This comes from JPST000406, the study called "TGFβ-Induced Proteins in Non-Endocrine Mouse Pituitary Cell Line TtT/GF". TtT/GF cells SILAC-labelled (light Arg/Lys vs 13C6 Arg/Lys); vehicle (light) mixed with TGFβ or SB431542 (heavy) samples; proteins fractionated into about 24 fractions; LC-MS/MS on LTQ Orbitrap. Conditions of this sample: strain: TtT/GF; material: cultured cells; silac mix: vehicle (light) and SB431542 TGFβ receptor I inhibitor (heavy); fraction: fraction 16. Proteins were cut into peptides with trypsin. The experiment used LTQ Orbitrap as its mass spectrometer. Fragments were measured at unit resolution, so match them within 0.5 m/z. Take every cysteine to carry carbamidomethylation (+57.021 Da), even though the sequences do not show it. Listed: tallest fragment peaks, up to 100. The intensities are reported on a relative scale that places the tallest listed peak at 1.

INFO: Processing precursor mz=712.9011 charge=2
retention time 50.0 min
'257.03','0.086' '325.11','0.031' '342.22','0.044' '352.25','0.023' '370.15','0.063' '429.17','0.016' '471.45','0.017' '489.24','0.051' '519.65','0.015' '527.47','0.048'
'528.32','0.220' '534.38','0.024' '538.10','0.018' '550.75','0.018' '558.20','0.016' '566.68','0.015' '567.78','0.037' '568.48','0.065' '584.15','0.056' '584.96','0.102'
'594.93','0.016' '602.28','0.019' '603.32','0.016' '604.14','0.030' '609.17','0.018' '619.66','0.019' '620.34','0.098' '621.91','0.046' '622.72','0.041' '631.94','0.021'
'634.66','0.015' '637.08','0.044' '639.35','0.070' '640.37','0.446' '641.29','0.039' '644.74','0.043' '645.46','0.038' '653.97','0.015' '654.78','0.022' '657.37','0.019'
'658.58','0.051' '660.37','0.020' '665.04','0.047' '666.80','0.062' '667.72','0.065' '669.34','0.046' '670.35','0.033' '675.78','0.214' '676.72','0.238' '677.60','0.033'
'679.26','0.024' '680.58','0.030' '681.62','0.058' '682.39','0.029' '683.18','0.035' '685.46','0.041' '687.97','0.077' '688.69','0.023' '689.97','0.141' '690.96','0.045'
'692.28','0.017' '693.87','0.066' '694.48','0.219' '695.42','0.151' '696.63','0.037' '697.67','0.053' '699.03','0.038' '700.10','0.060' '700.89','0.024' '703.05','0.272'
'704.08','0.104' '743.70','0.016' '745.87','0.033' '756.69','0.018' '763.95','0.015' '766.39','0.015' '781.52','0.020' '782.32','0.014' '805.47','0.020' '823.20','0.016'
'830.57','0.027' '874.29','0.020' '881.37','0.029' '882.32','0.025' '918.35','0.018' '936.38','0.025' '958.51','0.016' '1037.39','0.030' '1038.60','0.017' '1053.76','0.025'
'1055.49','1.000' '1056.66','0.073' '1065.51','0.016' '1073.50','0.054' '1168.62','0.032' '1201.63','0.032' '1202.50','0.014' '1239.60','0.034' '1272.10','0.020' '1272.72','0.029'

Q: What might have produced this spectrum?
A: GQALPQDLLHQAK[Label:13C(6)]
Confidence: 99%
Alternative assignments: none

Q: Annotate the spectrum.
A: b3 (257.03), a4 (342.22), b4 (370.15), y4 (489.24), y9^2 or b10-18^2 (528.32), y10^2 (584.96), y11^2 (620.34), y12-18^2 or y12-17^2 (675.78), b9 (936.38), y9 (1055.49), y9+i (1056.66), b10 (1073.50), y10 (1168.62), b11 (1201.63), b11+i (1202.50), y11 (1239.60), b12 (1272.72)

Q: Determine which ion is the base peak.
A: Ion: y9. m/z: 1055.49. Corresponds to the last 9 residues (PQDLLHQAK), charge 1+.